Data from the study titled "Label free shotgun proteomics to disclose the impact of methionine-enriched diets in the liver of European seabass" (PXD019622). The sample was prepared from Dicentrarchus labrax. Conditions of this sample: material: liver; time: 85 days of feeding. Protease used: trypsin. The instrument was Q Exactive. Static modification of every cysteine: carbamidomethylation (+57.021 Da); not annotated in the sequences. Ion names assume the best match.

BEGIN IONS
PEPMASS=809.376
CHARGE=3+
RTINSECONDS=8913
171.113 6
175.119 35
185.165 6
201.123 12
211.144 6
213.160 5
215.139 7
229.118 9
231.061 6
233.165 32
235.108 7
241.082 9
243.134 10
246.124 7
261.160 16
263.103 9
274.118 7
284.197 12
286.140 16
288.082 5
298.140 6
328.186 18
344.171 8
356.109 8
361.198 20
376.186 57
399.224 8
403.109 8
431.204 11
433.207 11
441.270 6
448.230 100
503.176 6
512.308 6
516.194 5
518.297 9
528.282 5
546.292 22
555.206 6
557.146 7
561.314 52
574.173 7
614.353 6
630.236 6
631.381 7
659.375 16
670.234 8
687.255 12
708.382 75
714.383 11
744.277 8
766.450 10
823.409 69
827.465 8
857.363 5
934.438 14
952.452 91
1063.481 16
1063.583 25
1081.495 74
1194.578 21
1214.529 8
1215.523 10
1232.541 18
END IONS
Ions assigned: y1 = 175.119; y2 = 361.198; y3 = 448.230; y4 = 561.314; y5 = 708.382; y6 = 823.409; y7 = 952.452; y8 = 1081.495; y9 = 1194.578; b2 = 261.160; b3 = 376.186; b5 = 546.292; b6 = 659.375; b12 = 1232.541; y2-NH3 = 344.171; y3-NH3 = 431.204; y7-H2O = 934.438; y8-H2O = 1063.481; b5-H2O = 528.282; b12-H2O = 1214.529; b12-NH3 = 1215.523; a2 = 233.165; a5 = 518.297; a6 = 631.381; internal LG = 171.113; internal IS = 201.123; internal LE-CO = 215.139; internal DL = 229.118; internal DD = 231.061; internal FD-CO = 235.108; internal LE = 243.134; internal SW-CO = 246.124; internal FD = 263.103; internal SW = 274.118; internal LGL = 284.197; internal DLG = 286.140; internal GDD = 288.082; internal DLGL = 399.224; internal GDDD = 403.109; internal FDLG = 433.207
Top candidate: IFDLGLGDDDGNLEEDFISWR
ID confidence: confident, 99%
Elemental formula: C108H156N26O38 | Theoretical neutral mass: 2425.1074 Da | Matched intensity: 82% | Bond coverage: 13 of 20 | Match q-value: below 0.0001